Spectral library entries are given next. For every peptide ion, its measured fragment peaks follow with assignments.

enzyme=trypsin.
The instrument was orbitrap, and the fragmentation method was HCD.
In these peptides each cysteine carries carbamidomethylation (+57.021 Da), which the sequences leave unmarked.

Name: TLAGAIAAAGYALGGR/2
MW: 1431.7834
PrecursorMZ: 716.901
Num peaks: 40
120.081 14
129.102 27
133.061 16
136.076 28 Imm-Y
143.118 16
147.113 18
159.091 10
175.119 9 y1
187.145 53 a2
212.103 10
213.087 8
215.138 41 b2
226.466 28
244.167 8
283.140 11
285.192 11
286.176 10 b3
289.163 14 y3
343.200 11 b4
384.223 8
386.236 14 a5
396.224 31 b5-H2O
402.239 9 y4
414.236 20 b5
485.268 8
509.305 11 b6-H2O
613.331 9
693.367 45 y7
694.385 11
703.337 9
764.403 37 y8
832.458 18
833.443 10
835.442 64 y9
906.475 100 y10
1019.564 47 y11
1090.584 12 y12
1147.612 23 y13
1148.631 19
1218.656 28 y14
Reliability: very strong

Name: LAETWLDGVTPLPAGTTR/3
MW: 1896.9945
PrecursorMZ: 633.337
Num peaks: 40
120.081 9
129.102 6
133.043 5
136.076 48
157.134 17 a2
159.092 14 Imm-W
167.081 5
171.115 5
183.149 13
185.129 9 b2
187.108 7
201.125 5 internal-VT
226.451 17
242.149 9
244.108 9
301.665 27 y6²⁺
388.157 6
416.230 20 y4-H2O
433.182 6
434.235 13 y4
444.220 5
501.246 7
505.275 12 y5
520.216 5
539.317 8
567.747 5
601.305 6 b5
602.324 100 y6
699.394 12
714.378 5 b6
715.410 7 y7
812.467 54 y8
886.424 6 b8
887.445 5
913.515 11 y9
956.553 6
1050.467 5
1068.515 10 b10-H2O
1069.548 5
1086.480 5
Reliability: very strong

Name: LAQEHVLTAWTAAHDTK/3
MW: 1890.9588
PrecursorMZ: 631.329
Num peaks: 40
120.081 63
128.058 26
129.102 100 y1-H2O
130.066 56
130.086 27 y1-NH3
136.076 26
147.113 68 y1
157.134 38 a2
159.092 93 Imm-W
159.109 21
175.119 38
185.129 27 b2
209.091 28
213.087 29
226.459 28
244.165 74
248.162 59 y2
290.144 71 b5²⁺
357.251 20
500.249 27 y4
530.671 37
567.278 20
569.333 22
571.289 30 y5
571.771 31
581.248 23
582.284 20
609.262 21
619.803 29
642.323 64 y6
678.358 49 b6
743.367 81 y7
762.029 37
791.437 25 b7
825.391 36
929.453 35 y8
945.511 30 b9-H2O
963.523 33 b9
1000.483 27 y9
1014.503 29
Reliability: very strong